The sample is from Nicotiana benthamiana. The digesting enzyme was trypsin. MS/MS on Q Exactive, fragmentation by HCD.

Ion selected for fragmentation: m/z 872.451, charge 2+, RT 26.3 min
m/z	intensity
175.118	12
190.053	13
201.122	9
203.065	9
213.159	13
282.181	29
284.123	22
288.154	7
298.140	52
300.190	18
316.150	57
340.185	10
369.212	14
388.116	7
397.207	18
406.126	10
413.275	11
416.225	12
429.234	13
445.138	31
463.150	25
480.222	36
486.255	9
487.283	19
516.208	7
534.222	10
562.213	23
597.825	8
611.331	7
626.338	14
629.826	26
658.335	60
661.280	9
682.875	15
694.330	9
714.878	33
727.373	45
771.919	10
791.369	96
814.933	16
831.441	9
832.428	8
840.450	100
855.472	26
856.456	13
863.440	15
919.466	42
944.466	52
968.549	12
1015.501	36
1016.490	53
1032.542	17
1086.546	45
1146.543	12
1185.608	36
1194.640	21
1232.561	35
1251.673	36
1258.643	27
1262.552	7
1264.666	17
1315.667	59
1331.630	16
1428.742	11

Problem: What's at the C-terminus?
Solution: The residue is arginine (R).

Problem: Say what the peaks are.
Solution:
ion	m/z
y1	175.118
y4	480.222
y7	791.369
y8	919.466
y9	1032.542
y11	1258.643
y11^2	629.826
y12	1315.667
y12^2	658.335
y13	1428.742
y13^2	714.878
y15^2	814.933
b2	203.065
b3	316.150
b4	429.234
b5	486.255
b12	1264.666
y4-CH4SO	416.225
y7-CH4SO	727.373
y8-CH4SO	855.472
y9-CH4SO	968.549
y11-CH4SO	1194.640
y11-CH4SO^2	597.825
y12-CH4SO	1251.673
y12-CH4SO^2	626.338
y13-CH4SO^2	682.875
b3-H2O	298.140
a3	288.154
precursor-CH4SO^2	840.450
precursor-H2O^2	863.440
int SL	201.122
int GPE	284.123
int PEI	340.185
int LGPE	397.207

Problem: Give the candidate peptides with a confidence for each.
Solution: DSLLGPEIKPVDAM(ox)SR
Posterior probability: 99%

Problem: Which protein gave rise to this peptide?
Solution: Syntaxin-51-like (LOC104234766, A0A1U7XJR0, Nicotiana sylvestris), residues 108 to 123 (shared; other genes: 2).

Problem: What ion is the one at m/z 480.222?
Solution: Ion: y4. m/z: 480.222. Corresponds to the last 4 residues (AMSR), charge 1+.

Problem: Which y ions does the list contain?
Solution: y1, y4, y7, y8, y9, y11, y12, y13 and y15.